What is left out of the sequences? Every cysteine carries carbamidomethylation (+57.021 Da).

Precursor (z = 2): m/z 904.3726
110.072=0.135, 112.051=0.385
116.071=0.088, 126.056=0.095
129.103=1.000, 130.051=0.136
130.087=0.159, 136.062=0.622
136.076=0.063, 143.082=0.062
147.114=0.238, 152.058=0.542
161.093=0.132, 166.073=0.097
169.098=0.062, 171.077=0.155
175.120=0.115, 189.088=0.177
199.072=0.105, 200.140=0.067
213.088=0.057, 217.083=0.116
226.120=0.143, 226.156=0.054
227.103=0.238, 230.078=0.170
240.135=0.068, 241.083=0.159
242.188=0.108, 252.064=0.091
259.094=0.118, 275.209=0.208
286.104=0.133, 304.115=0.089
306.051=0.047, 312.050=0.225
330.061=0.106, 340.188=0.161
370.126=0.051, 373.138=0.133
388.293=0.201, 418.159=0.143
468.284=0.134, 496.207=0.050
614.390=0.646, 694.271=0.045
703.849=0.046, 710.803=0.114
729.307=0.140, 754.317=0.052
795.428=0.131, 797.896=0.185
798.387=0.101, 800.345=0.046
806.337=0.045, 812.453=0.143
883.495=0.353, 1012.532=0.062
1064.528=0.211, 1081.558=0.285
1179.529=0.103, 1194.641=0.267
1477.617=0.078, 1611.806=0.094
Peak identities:
* 147.114 = y1 +K
* 275.209 = y2 +K
* 388.293 = y3 +L
* 614.390 = y5 +PE
* 189.088 = b2 +ST
* 304.115 = b3 +D
* 418.159 = b4 +N
* 129.103 = y1-H2O
* 130.087 = y1-NH3
* 812.453 = y7-H3PO4
* 883.495 = y8-H3PO4
* 1012.532 = y9-H3PO4
* 1179.529 = y10-H3PO4
* 171.077 = b2-H2O
* 286.104 = b3-H2O
* 729.307 = b7-H3PO4
* 800.345 = b8-H3PO4
* 161.093 = a2
* 340.188 = internal-PEL
* 468.284 = internal-PELK
Candidate sequences: {"STDNLS[Phospho]EAS[Phospho]EPELKK": "99%"}
PTMs: phosphorylation on S6 and phosphorylation on S9 | Theoretical neutral mass: 1806.7326 Da | Explained intensity: 42% | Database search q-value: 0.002 | Order taken from the database: S1-T2, L5-E10, P11-E12

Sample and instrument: Taxonomy: Exaiptasia diaphana. Conditions of this sample: material: whole anemones; extract: TiO2 phosphopeptide enrichment after high pH fractionation. Protein cleavage by trypsin. Where isotope peaks gave a fragment's charge, it was converted to its singly charged m/z.